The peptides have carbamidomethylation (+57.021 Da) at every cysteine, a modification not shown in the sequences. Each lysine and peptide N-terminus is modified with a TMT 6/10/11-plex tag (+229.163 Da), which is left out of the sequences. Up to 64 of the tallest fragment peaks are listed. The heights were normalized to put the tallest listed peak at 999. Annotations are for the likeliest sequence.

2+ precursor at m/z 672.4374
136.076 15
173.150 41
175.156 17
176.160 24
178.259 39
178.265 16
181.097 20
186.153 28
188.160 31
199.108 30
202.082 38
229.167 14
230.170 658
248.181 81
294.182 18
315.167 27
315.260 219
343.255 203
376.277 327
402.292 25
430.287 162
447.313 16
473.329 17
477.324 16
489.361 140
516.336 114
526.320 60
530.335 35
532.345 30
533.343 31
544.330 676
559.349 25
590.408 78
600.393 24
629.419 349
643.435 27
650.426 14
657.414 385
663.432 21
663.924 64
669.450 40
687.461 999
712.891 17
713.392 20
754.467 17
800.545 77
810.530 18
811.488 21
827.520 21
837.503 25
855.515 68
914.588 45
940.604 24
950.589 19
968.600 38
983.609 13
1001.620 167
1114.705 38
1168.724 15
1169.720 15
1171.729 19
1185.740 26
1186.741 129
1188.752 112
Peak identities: y1 376.277; y2 489.361; y3 590.408; y4 687.461; y5 800.545; y6 914.588; y7 1001.620; b1 343.255; b2 430.287; b3 544.330; b4 657.414; b5 754.467; b6 855.515; b7 968.600; y4-H2O 669.450; y7-H2O 983.609; b3-H2O 526.320; b6-H2O 837.503; b7-H2O 950.589; a1 315.260; a2 402.292; a3 516.336; a4 629.419; a6 827.520; a7 940.604; precursor-H2O++ 663.432; precursor-NH3++ 663.924; internal PT-H2O 181.097; internal PT 199.108; internal SN 202.082; internal SNI 315.167; tag ion 230.170
First choice: ISNIPTIK
Assignment confidence: 0.99
Mods: only the fixed ones | Formula: C56[13C]8H112N12[15N]2O16 | Error: +0.9 ppm | Share of listed intensity explained: 84% | Bonds covered: 7 of 7 | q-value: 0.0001 | Precursor neutral mass: 1342.860 Da

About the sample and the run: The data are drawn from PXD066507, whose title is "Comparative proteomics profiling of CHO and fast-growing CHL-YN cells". Sample organism: Cricetulus griseus. Experimental condition: tmt channels: CHO-K1-IgG cells, CHL-YN-IgG cells, lung tissue (triplicates); fraction: 24. Proteolysis was carried out with trypsin. These are HCD spectra acquired on Orbitrap Fusion Lumos.